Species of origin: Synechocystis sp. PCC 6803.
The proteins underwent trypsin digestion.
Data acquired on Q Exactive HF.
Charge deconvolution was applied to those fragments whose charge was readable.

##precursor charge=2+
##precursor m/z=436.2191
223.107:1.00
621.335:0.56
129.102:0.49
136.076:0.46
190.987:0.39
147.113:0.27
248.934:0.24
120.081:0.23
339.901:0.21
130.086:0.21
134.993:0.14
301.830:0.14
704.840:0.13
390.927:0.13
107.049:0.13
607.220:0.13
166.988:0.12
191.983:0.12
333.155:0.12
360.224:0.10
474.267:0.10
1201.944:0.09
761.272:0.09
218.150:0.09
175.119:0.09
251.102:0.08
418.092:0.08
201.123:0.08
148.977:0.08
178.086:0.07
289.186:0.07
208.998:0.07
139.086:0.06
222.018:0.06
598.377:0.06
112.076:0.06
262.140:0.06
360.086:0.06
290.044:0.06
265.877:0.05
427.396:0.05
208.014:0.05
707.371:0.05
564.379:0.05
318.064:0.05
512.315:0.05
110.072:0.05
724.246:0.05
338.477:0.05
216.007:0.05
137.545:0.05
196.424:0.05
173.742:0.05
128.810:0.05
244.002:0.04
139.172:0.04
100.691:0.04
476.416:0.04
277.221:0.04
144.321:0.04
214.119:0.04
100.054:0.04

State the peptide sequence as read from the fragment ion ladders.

Precursor m/z = 436.2191, charge = 2+, neutral mass = 870.424 Da.

Take water plus a proton (19.018) as the start and read the y series from the C-terminus:
y1 147.113: +128.095 = K
y2 218.150: +71.037 = A
y3 289.186: +71.036 = A
y4 360.224: +71.038 = A
y5 474.267: +114.043 = N
y6 621.335: +147.068 = F
Beyond the last y ion, up to the whole peptide (MH+): 250.10 = possibly C + F, or S + Y

Partial sequence: {250.10}FNAAAK.

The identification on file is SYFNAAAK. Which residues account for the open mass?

SY weighs 250.095, for the gap of 250.10.
Peptide mass: 870.424 Da (calculated).

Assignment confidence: firm, 99%
Peak assignments:
mz,ion
147.113,y1+
218.150,y2+
289.186,y3+
360.224,y4+
474.267,y5+
621.335,y6+
251.102,b2+
129.102,y1-H2O+
130.086,y1-NH3+
201.123,y2-NH3+
223.107,a2+
214.119,internal AAA
333.155,internal FNA
120.081,immonium F
136.076,immonium Y